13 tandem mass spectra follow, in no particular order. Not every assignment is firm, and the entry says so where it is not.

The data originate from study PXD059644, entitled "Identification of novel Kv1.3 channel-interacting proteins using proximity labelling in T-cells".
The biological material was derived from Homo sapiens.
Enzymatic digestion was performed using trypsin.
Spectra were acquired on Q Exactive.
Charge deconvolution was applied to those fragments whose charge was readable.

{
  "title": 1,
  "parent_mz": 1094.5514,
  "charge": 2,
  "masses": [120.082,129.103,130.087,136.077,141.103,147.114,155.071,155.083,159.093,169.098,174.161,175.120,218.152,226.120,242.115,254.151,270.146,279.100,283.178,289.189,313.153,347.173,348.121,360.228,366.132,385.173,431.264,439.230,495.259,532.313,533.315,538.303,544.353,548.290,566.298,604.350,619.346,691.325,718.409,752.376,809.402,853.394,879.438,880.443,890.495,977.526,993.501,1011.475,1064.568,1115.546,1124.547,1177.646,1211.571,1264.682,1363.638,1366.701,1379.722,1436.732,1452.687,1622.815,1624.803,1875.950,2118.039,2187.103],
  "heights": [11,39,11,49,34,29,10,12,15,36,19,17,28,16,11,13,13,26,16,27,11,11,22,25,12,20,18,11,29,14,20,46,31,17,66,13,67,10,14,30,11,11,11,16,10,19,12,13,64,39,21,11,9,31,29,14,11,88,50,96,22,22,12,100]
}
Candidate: APSGPGVWGDSISSTAVSTAAAAK
Confidence: 0.98
Runners-up: none close
PTMs: none | Formula: C94H150N26O34 | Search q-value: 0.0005
Marked peaks: y1-H2O = 129.10; y1-NH3 = 130.09; a2 = 141.10; y1 = 147.11; internal GP = 155.08; imm(W) = 159.09; b2 = 169.10; y2 = 218.15; internal PSG = 242.12; internal PGV = 254.15; y3 = 289.19; b4 = 313.15; y4 = 360.23; y5 = 431.26; internal PSGPGV = 495.26; y6 = 532.31; a7 = 538.30; b7-H2O = 548.29; b7 = 566.30; y7 = 619.35; y8 = 718.41; b8 = 752.38; b9 = 809.40; y10 = 890.50; y11 = 977.53; y12 = 1064.57; b12 = 1124.55; y13 = 1177.65; b13 = 1211.57; y14 = 1264.68; y15 = 1379.72; y16 = 1436.73; b16-H2O = 1452.69; y17 = 1622.82; y20 = 1875.95

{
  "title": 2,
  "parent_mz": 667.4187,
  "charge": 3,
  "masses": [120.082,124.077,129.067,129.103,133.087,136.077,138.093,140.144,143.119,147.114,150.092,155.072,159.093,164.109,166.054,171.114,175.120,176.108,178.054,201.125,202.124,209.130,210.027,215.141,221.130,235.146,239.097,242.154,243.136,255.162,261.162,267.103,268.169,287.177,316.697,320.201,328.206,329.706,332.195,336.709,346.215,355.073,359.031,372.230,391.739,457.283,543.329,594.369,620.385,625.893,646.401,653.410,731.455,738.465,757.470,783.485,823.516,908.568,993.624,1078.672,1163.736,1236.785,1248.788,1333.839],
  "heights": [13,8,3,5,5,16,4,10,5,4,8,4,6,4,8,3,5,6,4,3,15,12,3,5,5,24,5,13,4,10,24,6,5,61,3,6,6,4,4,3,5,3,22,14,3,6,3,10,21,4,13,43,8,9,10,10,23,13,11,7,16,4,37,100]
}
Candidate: AGLLALLGPAGRVGARVRPR
Confidence: 0.90
Runners-up: none close
PTMs: none | Formula: C88H158N32O21 | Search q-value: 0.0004
Marked peaks: b2 = 129.07; y1 = 175.12; b3 = 242.15; y12²⁺ = 646.40; y14²⁺ = 731.46; y16²⁺ = 823.52

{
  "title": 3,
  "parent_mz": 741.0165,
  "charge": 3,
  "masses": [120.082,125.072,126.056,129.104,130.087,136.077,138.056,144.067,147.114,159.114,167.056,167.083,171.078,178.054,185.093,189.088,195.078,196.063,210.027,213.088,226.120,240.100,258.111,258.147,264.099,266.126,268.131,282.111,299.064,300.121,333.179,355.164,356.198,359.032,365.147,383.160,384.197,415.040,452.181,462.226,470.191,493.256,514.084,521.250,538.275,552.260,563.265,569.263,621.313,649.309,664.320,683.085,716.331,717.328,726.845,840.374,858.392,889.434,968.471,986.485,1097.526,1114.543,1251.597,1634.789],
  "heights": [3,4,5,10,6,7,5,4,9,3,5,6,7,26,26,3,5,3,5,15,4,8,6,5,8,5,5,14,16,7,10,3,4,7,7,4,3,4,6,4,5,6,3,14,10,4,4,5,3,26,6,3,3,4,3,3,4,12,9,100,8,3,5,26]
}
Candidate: DPSTSVPASGAHQPPQTTEGEK
Confidence: 0.99
Runners-up: none close
PTMs: none | Formula: C92H145N27O37 | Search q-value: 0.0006
Marked peaks: y1-H2O = 129.10; y1-NH3 = 130.09; y1 = 147.11; internal ST-H2O = 171.08; a2 = 185.09; internal ST = 189.09; b2-H2O = 195.08; b2 = 213.09; internal QP = 226.12; y2-H2O = 258.15; internal HQ = 266.13; b3-H2O = 282.11; b3 = 300.12; y3 = 333.18; b4-H2O = 383.16; y4 = 462.23; b5-H2O = 470.19; internal PASGAH = 521.25; y5 = 563.27; b6-H2O = 569.26; y6 = 664.32; y8 = 889.43; y9-H2O = 968.47; y9 = 986.49; y10-NH3 = 1097.53; y10 = 1114.54; y11 = 1251.60; y16 = 1634.79

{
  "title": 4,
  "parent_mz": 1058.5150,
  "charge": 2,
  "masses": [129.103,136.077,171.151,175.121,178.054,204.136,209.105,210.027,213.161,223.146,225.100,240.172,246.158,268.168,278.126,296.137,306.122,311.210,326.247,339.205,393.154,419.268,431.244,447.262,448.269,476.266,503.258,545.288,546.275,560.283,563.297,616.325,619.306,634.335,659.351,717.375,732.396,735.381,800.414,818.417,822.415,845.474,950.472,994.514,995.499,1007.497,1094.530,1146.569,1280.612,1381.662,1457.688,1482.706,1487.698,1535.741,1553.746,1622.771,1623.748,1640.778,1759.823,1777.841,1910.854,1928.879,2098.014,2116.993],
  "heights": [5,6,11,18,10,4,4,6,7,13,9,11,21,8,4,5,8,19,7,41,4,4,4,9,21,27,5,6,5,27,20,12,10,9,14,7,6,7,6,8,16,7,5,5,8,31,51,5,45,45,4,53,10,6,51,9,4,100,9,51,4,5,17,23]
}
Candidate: GIAPGDERQC(+57.02)LPSLDLSC(+57.02)K
Confidence: 0.50
Runners-up: GIPAGDERQC(+57.02)LPSLDLSC(+57.02)K 0.10
Two adjacent residues could be the other way round.
Marked peaks (first sequence): y1-H2O = 129.10; a4 = 311.21; b4 = 339.21; y6-H2O = 717.38; y6 = 735.38; y7 = 822.42; b13 = 1381.66; y15-H2O = 1759.82; y15 = 1777.84; y17-NH3 = 1928.88

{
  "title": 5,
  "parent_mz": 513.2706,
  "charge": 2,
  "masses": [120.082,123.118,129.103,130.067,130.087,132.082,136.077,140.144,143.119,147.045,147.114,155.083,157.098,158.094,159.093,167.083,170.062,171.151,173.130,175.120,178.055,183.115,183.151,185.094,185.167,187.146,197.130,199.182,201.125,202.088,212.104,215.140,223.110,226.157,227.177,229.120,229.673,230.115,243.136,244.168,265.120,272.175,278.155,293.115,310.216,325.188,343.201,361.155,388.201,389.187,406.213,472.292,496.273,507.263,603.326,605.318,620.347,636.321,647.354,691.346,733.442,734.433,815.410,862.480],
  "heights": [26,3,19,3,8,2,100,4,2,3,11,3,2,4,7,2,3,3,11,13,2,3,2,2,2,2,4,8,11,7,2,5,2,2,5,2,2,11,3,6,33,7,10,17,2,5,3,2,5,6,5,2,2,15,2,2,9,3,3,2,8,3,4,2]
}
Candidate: YELLTQMK
Confidence: 0.99
Runners-up: none close
PTMs: none | Formula: C46H76N10O14S | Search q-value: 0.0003
Marked peaks: y1-H2O = 129.10; y1-NH3 = 130.09; imm(Y) = 136.08; y1 = 147.11; internal LT-CO = 187.15; internal LT-H2O = 197.13; internal LL-CO = 199.18; internal TQ-H2O = 212.10; internal LT = 215.14; internal LL = 227.18; internal TQ = 230.12; internal EL = 243.14; a2 = 265.12; y2 = 278.16; b2 = 293.12; internal LTQ-H2O = 325.19; internal LTQ = 343.20; internal TQM = 361.16; y3-H2O = 388.20; y3-NH3 = 389.19; y3 = 406.21; y4 = 507.26; y5-NH3 = 603.33; y5 = 620.35; y7 = 862.48

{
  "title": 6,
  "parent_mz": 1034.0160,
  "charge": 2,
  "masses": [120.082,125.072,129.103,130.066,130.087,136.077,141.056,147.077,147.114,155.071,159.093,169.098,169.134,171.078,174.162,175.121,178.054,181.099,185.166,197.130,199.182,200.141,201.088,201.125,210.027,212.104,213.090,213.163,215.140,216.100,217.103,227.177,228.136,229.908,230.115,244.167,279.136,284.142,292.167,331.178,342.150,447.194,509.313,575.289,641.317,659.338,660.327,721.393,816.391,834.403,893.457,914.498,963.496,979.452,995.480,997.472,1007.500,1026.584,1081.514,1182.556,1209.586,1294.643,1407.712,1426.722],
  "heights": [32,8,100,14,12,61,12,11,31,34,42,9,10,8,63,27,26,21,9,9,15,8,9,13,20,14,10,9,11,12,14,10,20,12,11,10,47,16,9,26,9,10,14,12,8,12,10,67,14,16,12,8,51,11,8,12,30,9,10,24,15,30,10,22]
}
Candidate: M(+15.99)PPWIYNESLVPDAYKK
Confidence: 0.90
Runners-up: none close
PTMs: oxidation on M1 | Formula: C97H143N21O27S | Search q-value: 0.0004
Marked peaks: y1-H2O = 129.10; y1-NH3 = 130.09; imm(Y) = 136.08; y1 = 147.11; imm(W) = 159.09; b2-CH4SO = 181.10; a2 = 217.10; b3 = 342.15; internal PDAY = 447.19; y4 = 509.31; internal PDAYK = 575.29; b5 = 641.32; y6 = 721.39; y12 = 1426.72

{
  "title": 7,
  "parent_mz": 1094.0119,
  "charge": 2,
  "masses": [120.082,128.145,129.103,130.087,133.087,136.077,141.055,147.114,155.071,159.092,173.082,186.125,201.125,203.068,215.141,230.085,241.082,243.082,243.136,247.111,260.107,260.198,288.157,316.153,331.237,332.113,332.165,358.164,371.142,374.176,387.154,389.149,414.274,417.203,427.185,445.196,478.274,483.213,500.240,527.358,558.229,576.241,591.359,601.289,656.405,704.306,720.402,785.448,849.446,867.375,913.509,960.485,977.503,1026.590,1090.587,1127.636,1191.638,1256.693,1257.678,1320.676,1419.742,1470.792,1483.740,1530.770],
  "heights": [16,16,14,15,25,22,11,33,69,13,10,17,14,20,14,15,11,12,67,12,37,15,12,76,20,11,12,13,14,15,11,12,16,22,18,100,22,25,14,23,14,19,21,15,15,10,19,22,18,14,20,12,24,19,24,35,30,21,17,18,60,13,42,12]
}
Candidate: SDLEMQYETLQEELM(+15.99)ALK
Confidence: 0.99
Runners-up: none close
PTMs: oxidation on M15 | Formula: C93H151N21O35S2 | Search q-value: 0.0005
Marked peaks: y1-H2O = 129.10; y1-NH3 = 130.09; imm(Y) = 136.08; y1 = 147.11; b2 = 203.07; internal TL = 215.14; internal LE = 243.14; internal MQ = 260.11; y2 = 260.20; a3 = 288.16; b3 = 316.15; y3 = 331.24; internal LM(+15.99)A = 332.17; internal DLE = 358.16; internal EMQ-H2O = 371.14; internal LEM = 374.18; internal QEE = 387.15; internal EMQ = 389.15; y4-CH4SO = 414.27; a4 = 417.20; b4-H2O = 427.19; b4 = 445.20; y4 = 478.27; internal LQEE = 500.24; y5-CH4SO = 527.36; b5-H2O = 558.23; b5 = 576.24; y5 = 591.36; y6-CH4SO = 656.41; b6 = 704.31; y6 = 720.40; y7-CH4SO = 785.45; y7 = 849.45; y8-CH4SO = 913.51; y8-NH3 = 960.49; y8 = 977.50; y9-CH4SO = 1026.59; y9 = 1090.59; y10-CH4SO = 1127.64; y10 = 1191.64; y11 = 1320.68; y12-CH4SO = 1419.74; y12 = 1483.74

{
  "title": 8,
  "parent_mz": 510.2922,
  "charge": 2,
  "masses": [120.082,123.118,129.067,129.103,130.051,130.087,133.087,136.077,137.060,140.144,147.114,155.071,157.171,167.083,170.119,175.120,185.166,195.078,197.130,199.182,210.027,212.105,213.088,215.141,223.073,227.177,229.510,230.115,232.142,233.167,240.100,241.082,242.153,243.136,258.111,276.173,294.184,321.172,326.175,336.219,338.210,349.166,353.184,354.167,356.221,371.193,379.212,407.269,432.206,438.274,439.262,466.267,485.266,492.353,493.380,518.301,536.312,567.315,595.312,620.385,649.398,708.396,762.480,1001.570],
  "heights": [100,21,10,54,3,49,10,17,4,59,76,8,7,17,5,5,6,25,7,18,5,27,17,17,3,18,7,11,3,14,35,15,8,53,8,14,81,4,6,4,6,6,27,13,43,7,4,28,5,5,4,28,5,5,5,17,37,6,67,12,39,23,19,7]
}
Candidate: QELLELFK
Confidence: 0.99
Runners-up: none close
PTMs: none | Formula: C48H78N10O14 | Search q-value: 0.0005
Marked peaks: imm(F) = 120.08; y1-H2O = 129.10; y1-NH3 = 130.09; y1 = 147.11; internal LL-CO = 199.18; internal EL-CO = 215.14; internal LL = 227.18; a2 = 230.12; b2-H2O = 240.10; b2-NH3 = 241.08; internal EL = 243.14; b2 = 258.11; y2-H2O = 276.17; y2 = 294.18; internal ELL-H2O = 338.21; b3-H2O = 353.18; b3-NH3 = 354.17; internal ELL = 356.22; b3 = 371.19; y3 = 407.27; b4-H2O = 466.27; internal ELLE = 485.27; y4-H2O = 518.30; y4 = 536.31; b5-H2O = 595.31; y5 = 649.40; b6-H2O = 708.40; y6 = 762.48

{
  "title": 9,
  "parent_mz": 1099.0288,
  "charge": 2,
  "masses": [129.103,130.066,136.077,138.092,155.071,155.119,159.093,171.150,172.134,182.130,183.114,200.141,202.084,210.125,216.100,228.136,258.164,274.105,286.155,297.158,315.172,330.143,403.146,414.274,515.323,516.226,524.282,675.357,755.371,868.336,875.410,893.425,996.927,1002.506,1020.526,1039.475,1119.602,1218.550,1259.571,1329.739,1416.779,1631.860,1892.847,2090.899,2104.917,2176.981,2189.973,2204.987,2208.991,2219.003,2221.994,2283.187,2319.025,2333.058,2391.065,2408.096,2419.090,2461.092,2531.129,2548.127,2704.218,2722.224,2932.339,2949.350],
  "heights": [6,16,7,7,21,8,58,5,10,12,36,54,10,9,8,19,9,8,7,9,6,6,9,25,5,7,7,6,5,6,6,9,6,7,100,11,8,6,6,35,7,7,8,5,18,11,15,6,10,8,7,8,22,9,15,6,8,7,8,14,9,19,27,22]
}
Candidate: SDAEYTNSPLVPTFC(+57.02)TPGLK
Confidence: 0.99
Runners-up: none close
PTMs: carbamidomethylation on C15 | Formula: C97H149N23O33S | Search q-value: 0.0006
Marked peaks: y1-H2O = 129.10; imm(Y) = 136.08; b3 = 274.11; b4 = 403.15; y4 = 414.27; y5 = 515.32; y6 = 675.36; b8 = 868.34; y9-H2O = 1002.51; y9 = 1020.53; y10 = 1119.60; y12 = 1329.74; y13 = 1416.78; y15 = 1631.86

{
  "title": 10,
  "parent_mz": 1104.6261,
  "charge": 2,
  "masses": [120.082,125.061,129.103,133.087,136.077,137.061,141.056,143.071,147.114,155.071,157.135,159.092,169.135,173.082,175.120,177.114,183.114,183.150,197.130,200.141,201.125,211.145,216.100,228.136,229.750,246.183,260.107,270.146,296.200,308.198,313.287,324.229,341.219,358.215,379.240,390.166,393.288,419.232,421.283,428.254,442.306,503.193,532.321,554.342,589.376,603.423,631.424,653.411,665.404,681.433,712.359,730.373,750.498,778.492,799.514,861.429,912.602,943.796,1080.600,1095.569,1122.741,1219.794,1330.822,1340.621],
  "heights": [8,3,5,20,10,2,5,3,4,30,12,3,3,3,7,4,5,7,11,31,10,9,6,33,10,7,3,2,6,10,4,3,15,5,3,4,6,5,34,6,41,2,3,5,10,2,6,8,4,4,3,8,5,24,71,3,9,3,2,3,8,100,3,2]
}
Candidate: NILSSQSMQPPIIPLFPVVK
Confidence: 0.99
Runners-up: none close
PTMs: none | Formula: C103H170N24O27S | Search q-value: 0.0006
Marked peaks: imm(F) = 120.08; y1-H2O = 129.10; y1 = 147.11; internal PV-CO = 169.14; internal LS-H2O = 183.11; internal PI-CO = 183.15; internal PV = 197.13; a2 = 200.14; internal LS = 201.13; internal PI = 211.15; internal SQ = 216.10; b2 = 228.14; y2 = 246.18; internal MQ = 260.11; internal PVV = 296.20; internal PPI = 308.20; internal PII = 324.23; b3 = 341.22; internal PLF = 358.22; internal SSQS = 390.17; internal PPII = 421.28; b4 = 428.25; y4 = 442.31; internal PLFPV = 554.34; y5 = 589.38; internal PPIIPL = 631.42; internal PLFPVV = 653.41; b7-H2O = 712.36; b7 = 730.37; y7 = 799.51; b8 = 861.43; y8 = 912.60; y10 = 1122.74; y11 = 1219.79; y12-NH3 = 1330.82

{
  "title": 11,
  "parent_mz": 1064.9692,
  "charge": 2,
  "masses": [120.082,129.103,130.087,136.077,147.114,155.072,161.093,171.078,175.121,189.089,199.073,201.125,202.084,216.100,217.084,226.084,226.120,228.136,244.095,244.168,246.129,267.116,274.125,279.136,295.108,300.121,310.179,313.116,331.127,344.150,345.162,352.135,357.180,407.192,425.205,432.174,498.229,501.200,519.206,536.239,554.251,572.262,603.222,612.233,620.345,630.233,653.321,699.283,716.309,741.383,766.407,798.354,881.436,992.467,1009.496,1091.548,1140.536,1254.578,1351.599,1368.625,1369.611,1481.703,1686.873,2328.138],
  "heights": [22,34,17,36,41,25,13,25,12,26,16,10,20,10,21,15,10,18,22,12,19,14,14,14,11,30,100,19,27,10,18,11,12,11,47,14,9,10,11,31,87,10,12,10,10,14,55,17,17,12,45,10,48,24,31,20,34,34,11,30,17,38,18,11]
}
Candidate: QSDGQTGSPQNSNSSFSSSVK
Confidence: 0.90
Runners-up: none close
PTMs: none | Formula: C84H133N27O38 | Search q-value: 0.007
Marked peaks: imm(F) = 120.08; y1-H2O = 129.10; y1-NH3 = 130.09; y1 = 147.11; b2-NH3 = 199.07; b2 = 216.10; b3-H2O = 313.12; b3 = 331.13; y7 = 741.38; y12-NH3 = 1254.58

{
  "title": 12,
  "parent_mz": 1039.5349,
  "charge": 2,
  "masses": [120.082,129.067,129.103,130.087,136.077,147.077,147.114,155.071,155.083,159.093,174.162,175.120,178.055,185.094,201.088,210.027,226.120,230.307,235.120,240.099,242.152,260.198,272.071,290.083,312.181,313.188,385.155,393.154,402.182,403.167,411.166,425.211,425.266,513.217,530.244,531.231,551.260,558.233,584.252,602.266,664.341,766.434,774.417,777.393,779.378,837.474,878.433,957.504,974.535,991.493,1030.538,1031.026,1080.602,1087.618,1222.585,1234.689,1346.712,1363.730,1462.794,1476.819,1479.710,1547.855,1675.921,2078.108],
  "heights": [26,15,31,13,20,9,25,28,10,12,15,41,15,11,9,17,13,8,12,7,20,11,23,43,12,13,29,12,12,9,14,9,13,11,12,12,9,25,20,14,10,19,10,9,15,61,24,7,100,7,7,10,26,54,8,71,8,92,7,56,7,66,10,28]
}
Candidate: EC(+57.02)LQALEFLHANQVIHR
Confidence: 0.99
Runners-up: none close
PTMs: carbamidomethylation on C2 | Formula: C91H144N28O26S | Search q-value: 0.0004
Marked peaks: imm(F) = 120.08; y1 = 175.12; internal LQ = 242.15; b2-H2O = 272.07; b2 = 290.08; y2 = 312.18; internal LQA = 313.19; b3-H2O = 385.16; internal C(+57.02)LQ = 402.18; b3 = 403.17; y3 = 425.27; b4-H2O = 513.22; b4 = 531.23; b5-H2O = 584.25; b5 = 602.27; y6 = 766.43; y7 = 837.47; y8-NH3 = 957.50; y8 = 974.54; precursor-H2O²⁺ = 1030.54; precursor-NH3²⁺ = 1031.03; y9 = 1087.62; y10 = 1234.69; y11-NH3 = 1346.71; y11 = 1363.73; y12 = 1476.82; y13 = 1547.86; y14 = 1675.92

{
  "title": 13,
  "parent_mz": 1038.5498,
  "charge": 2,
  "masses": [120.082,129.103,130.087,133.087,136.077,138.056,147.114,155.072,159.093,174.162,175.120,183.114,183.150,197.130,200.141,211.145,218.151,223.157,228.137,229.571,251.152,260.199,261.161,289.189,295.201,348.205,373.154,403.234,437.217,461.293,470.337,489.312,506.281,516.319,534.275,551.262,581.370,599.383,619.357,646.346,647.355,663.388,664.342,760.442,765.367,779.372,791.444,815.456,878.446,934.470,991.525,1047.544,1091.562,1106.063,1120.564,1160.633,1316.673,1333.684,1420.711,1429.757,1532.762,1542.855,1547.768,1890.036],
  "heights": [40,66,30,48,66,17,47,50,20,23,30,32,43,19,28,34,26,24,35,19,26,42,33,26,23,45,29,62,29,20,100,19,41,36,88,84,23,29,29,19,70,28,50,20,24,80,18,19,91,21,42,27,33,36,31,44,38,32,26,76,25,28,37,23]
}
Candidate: GEPLHIINSSNVTDEPLLK
Confidence: 0.99
Runners-up: none close
PTMs: none | Formula: C91H150N24O31 | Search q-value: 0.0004
Marked peaks: y1-H2O = 129.10; y1-NH3 = 130.09; y1 = 147.11; y2 = 260.20; internal PLH = 348.21; internal PLHI = 461.29; y4 = 470.34; y9-NH3²⁺ = 506.28; b5 = 534.28; y5-H2O = 581.37; y5 = 599.38; a6 = 619.36; b6 = 647.36; b7 = 760.44; y7 = 815.46; y12 = 1316.67; y13 = 1429.76; y14 = 1542.86; y17 = 1890.04